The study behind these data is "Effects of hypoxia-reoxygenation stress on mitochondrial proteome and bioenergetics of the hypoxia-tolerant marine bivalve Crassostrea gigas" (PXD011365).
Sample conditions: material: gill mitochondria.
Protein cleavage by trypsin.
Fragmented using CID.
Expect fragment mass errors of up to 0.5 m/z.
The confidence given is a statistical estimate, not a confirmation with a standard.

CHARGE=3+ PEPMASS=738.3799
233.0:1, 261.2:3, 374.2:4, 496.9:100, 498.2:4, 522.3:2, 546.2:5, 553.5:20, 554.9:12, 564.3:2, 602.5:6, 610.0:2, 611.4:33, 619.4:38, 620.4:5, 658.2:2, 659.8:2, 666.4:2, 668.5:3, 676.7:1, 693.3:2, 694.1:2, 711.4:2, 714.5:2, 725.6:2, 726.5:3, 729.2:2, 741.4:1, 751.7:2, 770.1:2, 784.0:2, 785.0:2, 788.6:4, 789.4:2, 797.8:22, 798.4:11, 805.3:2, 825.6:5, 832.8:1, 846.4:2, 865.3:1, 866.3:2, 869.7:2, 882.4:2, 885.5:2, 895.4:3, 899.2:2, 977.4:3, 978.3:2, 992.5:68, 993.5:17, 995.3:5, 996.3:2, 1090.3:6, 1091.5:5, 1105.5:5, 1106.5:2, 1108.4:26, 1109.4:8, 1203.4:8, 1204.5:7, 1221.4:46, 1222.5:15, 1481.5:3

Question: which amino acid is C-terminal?
K, lysine.

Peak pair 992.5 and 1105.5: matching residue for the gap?
Delta = 113.0; match: leucine or isoleucine (L/I) (residue mass 113.1).

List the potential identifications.
EATDFFGNLLLPYIPDM(ox)LK
Match confidence: 99%

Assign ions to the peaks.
{"496.9": "y8^2", "498.2": "b9^2", "553.5": "y9^2", "554.9": "b10^2", "610.0": "y10^2", "611.4": "b11^2", "619.4": "y5", "620.4": "y5 13C", "659.8": "b12^2", "693.3": "b6-H2O", "711.4": "b6", "751.7": "y13^2", "797.8": "b14^2", "825.6": "y14^2", "846.4": "b15^2", "895.4": "y7", "992.5": "y8", "993.5": "y8 13C", "995.3": "b9", "996.3": "b9 13C", "1105.5": "y9", "1106.5": "y9 13C", "1108.4": "b10", "1109.4": "b10 13C", "1203.4": "b11-H2O", "1221.4": "b11", "1222.5": "b11 13C", "1481.5": "b13"}